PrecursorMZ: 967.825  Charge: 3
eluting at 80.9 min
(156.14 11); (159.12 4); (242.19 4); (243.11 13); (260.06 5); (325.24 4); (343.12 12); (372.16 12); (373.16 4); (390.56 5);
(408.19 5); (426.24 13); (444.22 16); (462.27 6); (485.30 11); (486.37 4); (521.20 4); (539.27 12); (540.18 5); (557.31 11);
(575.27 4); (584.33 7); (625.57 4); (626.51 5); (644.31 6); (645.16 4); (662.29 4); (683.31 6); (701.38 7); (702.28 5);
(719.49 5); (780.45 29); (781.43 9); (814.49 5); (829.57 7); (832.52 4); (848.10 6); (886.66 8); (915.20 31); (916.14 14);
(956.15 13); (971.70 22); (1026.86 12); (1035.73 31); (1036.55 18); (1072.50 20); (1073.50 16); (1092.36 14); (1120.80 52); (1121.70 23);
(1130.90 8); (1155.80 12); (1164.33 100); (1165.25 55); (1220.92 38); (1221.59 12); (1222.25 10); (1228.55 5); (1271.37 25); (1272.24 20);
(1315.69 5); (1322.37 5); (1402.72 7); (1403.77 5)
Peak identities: 156.14 = y1 | 243.11 = y2 | 260.06 = b3 | 343.12 = b4-H2O | 372.16 = y3 | 373.16 = y3 isotope | 444.22 = b5-H2O | 462.27 = b5 | 485.30 = y4 | 486.37 = y4 isotope | 557.31 = b6-H2O | 575.27 = b6 | 584.33 = y5 | 644.31 = b7-H2O | 662.29 = b7 | 683.31 = y6 | 780.45 = y7 | 781.43 = y7 isotope | 829.57 = y15^2 | 832.52 = b9 | 886.66 = y16^2 | 915.20 = y17^2 | 971.70 = y18^2 | 1035.73 = y19^2 | 1072.50 = y9 | 1092.36 = y20^2 | 1120.80 = y21^2 | 1164.33 = y22^2 | 1220.92 = y23^2 | 1228.55 = y11 | 1271.37 = y24^2 | 1315.69 = y12 | 1402.72 = y13 | 1403.77 = y13 isotope
Sequences that fit:
1) DGSTTLSGIQLGNRVSSGVYEPVVIESH 99%
Formula: C124H201N35O45; Monoisotopic mass: 2900.4516 Da; Taxon: Mus musculus; Neutral mass: 2900.453 Da; Stretches of unproven order: D1-S3, R14-V15, G18-V19, Y20-E21

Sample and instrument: Organism(s): Mus musculus. Sample details: strain: Swiss; material: brain synaptic membrane fraction; time: postnatal day 15. Proteins were proteolysed with trypsin. For these measurements the instrument was Orbitrap Fusion and fragmentation was done by HCD. Expect fragment mass errors of up to 0.5 m/z.